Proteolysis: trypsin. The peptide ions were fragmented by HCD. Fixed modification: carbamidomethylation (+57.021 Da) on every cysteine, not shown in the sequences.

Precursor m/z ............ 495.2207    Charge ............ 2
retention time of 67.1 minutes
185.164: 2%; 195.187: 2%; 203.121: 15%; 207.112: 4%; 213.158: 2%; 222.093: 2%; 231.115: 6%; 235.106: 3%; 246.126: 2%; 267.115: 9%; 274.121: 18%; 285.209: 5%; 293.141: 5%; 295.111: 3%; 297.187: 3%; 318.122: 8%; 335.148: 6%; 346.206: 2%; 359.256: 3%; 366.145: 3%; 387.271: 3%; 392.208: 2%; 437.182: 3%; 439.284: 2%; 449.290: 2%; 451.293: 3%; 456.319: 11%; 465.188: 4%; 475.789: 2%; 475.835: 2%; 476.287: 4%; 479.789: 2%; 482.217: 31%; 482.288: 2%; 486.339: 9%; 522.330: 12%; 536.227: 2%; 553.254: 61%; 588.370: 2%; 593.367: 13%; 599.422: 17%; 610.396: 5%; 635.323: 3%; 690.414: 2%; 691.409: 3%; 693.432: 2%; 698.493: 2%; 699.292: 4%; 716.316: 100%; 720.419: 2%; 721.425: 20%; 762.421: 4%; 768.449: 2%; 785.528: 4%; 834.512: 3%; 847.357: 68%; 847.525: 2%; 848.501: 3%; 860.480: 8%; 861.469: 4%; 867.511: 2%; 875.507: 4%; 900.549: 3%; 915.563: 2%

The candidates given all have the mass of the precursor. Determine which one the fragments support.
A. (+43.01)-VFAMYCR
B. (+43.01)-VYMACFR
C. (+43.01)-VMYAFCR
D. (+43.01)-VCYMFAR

C
Matched b and y ion counts: 2 for A, 4 for B, 7 for C and 1 for D.

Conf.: almost certain
Ions assigned:
internal-YA-CO	207.112
internal-YA	235.106
a_2	246.126
internal-MY-CO	267.115
b_2	274.121
internal-MY	295.111
y_2-NH3	318.122
y_2	335.148
internal-MYA	366.145
b_3	437.182
y_3-NH3	465.188
y_3	482.217
y_4-NH3	536.227
y_4	553.254
y_5-NH3	699.292
y_5	716.316
y_6	847.357